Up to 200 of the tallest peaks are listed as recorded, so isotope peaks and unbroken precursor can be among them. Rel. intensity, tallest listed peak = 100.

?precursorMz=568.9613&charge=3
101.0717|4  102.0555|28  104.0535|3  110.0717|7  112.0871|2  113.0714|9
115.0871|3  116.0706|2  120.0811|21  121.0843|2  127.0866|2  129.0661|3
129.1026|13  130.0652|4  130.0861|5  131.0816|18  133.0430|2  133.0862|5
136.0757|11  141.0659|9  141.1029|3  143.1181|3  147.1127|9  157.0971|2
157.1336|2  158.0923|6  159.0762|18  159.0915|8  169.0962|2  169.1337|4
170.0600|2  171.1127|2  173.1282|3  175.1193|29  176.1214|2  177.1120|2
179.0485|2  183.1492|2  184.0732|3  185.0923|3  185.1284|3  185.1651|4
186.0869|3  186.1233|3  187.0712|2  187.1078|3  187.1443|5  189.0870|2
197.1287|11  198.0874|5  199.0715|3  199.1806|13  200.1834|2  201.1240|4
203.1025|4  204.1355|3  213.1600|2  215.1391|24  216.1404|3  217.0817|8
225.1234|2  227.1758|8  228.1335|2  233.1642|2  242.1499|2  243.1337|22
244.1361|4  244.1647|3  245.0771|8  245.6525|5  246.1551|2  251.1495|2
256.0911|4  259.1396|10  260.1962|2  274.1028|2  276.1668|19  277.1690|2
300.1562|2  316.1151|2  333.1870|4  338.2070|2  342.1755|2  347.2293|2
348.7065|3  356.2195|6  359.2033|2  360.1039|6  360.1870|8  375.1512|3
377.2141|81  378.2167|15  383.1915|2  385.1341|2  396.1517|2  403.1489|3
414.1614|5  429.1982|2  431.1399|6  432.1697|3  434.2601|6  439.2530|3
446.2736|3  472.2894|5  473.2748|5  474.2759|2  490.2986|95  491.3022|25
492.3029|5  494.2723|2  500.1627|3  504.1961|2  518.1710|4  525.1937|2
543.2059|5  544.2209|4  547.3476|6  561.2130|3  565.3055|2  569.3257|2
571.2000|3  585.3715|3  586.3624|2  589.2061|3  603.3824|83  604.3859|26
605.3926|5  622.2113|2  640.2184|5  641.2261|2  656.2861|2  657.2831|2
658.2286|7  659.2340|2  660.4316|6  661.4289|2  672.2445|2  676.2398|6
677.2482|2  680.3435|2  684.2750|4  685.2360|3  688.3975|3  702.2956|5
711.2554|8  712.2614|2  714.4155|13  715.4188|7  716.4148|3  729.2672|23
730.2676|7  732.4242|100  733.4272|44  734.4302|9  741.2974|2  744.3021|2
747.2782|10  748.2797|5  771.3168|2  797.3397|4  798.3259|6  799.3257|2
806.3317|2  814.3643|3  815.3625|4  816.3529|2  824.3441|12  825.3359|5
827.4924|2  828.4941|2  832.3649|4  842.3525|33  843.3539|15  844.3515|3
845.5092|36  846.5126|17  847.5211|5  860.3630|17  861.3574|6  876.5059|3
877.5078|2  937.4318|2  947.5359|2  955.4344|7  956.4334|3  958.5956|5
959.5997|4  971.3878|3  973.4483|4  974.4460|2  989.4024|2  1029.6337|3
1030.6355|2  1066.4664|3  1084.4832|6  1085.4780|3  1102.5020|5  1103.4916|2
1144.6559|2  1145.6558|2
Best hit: GTGTDEDALIEILTTR [0.99]
Modified residues: none
Molecular formula: C71H121N19O29
Monoisotopic mass: 1703.8578 Da
Cleavages seen: 12 of 15
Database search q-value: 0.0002
Protein match: Annexin A3 (Anxa3, O35639)
Protein positions: 105-120
Taxon: Mus musculus
Precursor neutral mass: 1703.862 Da
Peaks accounted for: imm. E (102.0555), imm. R-NH3 (112.0871), a2 (131.0816), b2-H2O (141.0659), int. AL-CO (157.1336), y1-NH3 (158.0923), b2 (159.0762), y1 (175.1193), y1 13C (176.1214), int. TT-H2O (185.0923), int. AL (185.1284), int. DA (187.0712), int. LT-CO (187.1443), int. TD-CO (189.0870), int. LT-H2O (197.1287), b3-H2O (198.0874), int. TD-H2O (199.0715), int. LI-CO (199.1806), int. LI-CO 13C (200.1834), int. TT (203.1025), int. LT (215.1391), int. LT 13C (216.1404), int. TD (217.0817), int. IE-H2O (225.1234), int. LI (227.1758), int. IE (243.1337), int. IE 13C (244.1361), int. DE (245.0771), y4 2+ (245.6525), y4 2+ 13C (246.1551), int. GTD-H2O (256.0911), y2-NH3 (259.1396), int. GTD (274.1028), y2 (276.1668), y2 13C (277.1690), int. DAL (300.1562), int. EDA (316.1151), int. LIE-H2O (338.2070), int. LIE (356.2195), y3-H2O (359.2033), int. DED (360.1039), y3-NH3 (360.1870), int. TGTD (375.1512), y3 (377.2141), y3 13C (378.2167), int. GTDE (403.1489), b5-H2O (414.1614), int. EDAL (429.1982), int. DEDA (431.1399), b5 (432.1697), y4-H2O (472.2894), y4-NH3 (473.2748), y4-NH3 13C (474.2759), y4 (490.2986), y4 13C (491.3022), y4 13C2 (492.3029), b6-H2O (543.2059), b6 (561.2130), y5-H2O (585.3715), y5 (603.3824), y5 13C (604.3859), y5 13C2 (605.3926), b7-H2O (658.2286), b7-H2O 13C (659.2340), b7 (676.2398), b7 13C (677.2482), y6-H2O (714.4155), y6-H2O 13C (715.4188), b8-H2O (729.2672), b8-H2O 13C (730.2676), y6 (732.4242), y6 13C (733.4272), y6 13C2 (734.4302), b8 (747.2782), b8 13C (748.2797), y7-H2O (827.4924), y7-H2O 13C (828.4941), a9 (832.3649), b9-H2O (842.3525), b9-H2O 13C (843.3539), b9-H2O 13C2 (844.3515), y7 (845.5092), y7 13C (846.5126), y7 13C2 (847.5211), b9 (860.3630), b10-H2O (955.4344), b10-H2O 13C (956.4334), y8 (958.5956), y8 13C (959.5997), b10 (973.4483), b10 13C (974.4460), y9 (1029.6337), y9 13C (1030.6355), b11-H2O (1084.4832), b11-H2O 13C (1085.4780), y10 (1144.6559), y10 13C (1145.6558)

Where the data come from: Organisms in this study: Homo sapiens and Mus musculus. Digest: trypsin. Dissociation method: HCD.